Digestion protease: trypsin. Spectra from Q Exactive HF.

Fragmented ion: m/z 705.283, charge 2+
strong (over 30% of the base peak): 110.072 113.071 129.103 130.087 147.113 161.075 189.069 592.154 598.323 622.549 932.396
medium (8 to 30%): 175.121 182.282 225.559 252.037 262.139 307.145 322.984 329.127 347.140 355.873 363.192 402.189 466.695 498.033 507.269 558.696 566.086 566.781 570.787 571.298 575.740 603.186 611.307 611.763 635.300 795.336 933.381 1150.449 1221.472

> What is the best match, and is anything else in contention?
GMASMHC[+57.0215]SANTDK, 0.99

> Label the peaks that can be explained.
110.072 -> imm. H, 129.103 -> y1-H2O+, 130.087 -> y1-NH3+, 147.113 -> y1+, 161.075 -> a2+, 189.069 -> b2+, 262.139 -> y2+, 329.127 -> b4-H2O+, 347.140 -> b4+, 363.192 -> y3+, 466.695 -> y8++, 575.740 -> y10++, 635.300 -> y6+, 795.336 -> y7+, 932.396 -> y8+, 1150.449 -> y10+

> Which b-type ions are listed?
b2 and b4.